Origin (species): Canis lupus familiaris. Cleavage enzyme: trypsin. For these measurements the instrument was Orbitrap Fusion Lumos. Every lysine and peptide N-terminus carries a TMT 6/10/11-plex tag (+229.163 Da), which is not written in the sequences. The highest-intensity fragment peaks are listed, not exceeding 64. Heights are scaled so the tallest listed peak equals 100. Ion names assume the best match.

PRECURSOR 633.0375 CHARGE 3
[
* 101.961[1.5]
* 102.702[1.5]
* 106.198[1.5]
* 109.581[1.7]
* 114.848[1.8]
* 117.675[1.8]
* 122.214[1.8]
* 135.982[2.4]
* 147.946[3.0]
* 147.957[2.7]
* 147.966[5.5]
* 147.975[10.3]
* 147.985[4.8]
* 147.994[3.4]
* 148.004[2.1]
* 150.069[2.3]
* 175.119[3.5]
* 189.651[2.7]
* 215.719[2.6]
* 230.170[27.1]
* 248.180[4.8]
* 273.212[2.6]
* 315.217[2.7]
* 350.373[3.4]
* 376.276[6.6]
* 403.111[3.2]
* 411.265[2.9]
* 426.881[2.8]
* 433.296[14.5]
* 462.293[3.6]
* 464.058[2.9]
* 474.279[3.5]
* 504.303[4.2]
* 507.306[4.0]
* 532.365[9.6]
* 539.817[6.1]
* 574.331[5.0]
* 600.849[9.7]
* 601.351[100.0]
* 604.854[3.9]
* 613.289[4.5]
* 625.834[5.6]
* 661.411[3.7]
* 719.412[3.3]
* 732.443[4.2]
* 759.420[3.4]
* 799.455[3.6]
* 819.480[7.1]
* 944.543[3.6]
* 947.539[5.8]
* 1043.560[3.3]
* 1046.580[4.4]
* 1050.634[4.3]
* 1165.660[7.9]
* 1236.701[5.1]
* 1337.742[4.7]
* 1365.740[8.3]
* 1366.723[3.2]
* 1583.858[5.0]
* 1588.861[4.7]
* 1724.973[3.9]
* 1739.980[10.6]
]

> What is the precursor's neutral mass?
1896.091 Da, which is the difference m/z − 1.00728 multiplied by 3.

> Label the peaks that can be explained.
376.276 = y1, 433.296 = y2, 532.365 = y3, 661.411 = y4, 732.443 = y5, 819.480 = y6, 947.539 = y8, 474.279 = y8^2+, 411.265 = b3^2+, 504.303 = b5^2+, 539.817 = b6^2+, 1165.660 = b7, 1236.701 = b8, 1365.740 = b9, 574.331 = b7-18^2+, 273.212 = a1, 1337.742 = a9, 230.170 = cleaved tag

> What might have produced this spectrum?
AKYEGASAEVGK (confidence 99%)